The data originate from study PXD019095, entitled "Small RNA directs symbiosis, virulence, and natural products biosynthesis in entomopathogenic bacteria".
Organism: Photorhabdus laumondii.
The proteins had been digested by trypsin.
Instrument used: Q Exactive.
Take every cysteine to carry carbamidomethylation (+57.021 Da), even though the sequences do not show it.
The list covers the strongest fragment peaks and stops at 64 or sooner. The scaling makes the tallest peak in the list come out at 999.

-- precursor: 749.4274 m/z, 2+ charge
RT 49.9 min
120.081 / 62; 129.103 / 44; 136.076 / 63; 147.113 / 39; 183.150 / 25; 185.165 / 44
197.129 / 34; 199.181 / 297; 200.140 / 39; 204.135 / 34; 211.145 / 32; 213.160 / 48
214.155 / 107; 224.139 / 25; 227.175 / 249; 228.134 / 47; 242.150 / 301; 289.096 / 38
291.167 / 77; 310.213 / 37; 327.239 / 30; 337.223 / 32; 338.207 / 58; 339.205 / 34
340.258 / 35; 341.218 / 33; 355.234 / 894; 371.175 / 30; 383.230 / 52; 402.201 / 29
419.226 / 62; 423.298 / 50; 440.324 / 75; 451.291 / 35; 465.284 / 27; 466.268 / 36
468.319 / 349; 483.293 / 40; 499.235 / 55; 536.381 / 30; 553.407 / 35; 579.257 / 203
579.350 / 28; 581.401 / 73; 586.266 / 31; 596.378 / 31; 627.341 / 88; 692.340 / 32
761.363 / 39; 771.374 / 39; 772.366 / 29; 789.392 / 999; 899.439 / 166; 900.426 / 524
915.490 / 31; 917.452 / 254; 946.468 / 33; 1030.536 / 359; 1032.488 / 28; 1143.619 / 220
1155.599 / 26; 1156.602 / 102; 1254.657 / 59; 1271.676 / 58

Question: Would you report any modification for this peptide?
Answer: None to report.

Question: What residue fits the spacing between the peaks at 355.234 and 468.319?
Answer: Observed 113.085, residue mass 113.084, matched to leucine or isoleucine (L/I).

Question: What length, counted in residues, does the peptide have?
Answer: It has 13 residues.

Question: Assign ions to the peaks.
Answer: 147.113 y1 +K, 204.135 y2 +G, 291.167 y3 +S, 419.226 y4 +Q, 579.257 y5 +C, 692.340 y6 +I, 789.392 y7 +P, 917.452 y8 +Q, 1030.536 y9 +I, 1143.619 y10 +L, 1271.676 y11 +Q, 227.175 b2 +LL, 355.234 b3 +Q, 468.319 b4 +L, 581.401 b5 +I, 129.103 y1-H2O, 402.201 y4-NH3, 772.366 y7-NH3, 899.439 y8-H2O, 900.426 y8-NH3, 1254.657 y11-NH3, 627.341 y11-H2O++, 337.223 b3-H2O, 338.207 b3-NH3, 451.291 b4-NH3, 199.181 a2, 327.239 a3, 440.324 a4, 553.407 a5, 183.150 internal PI-CO, 211.145 internal PI, 214.155 internal LQ-CO, 242.150 internal LQ, 289.096 internal CQ, 339.205 internal IQP, 371.175 internal PIC, 483.293 internal QLIQ, 499.235 internal QPIC, 586.266 internal PICQS

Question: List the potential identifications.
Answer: LLQLIQPICQSGK, secure

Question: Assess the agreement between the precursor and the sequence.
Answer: Computed m/z 749.4265, giving +1.2 ppm error.

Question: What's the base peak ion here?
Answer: Peak at m/z 789.392, assigned y7: the last 7 residues (PICQSGK), charge 1+.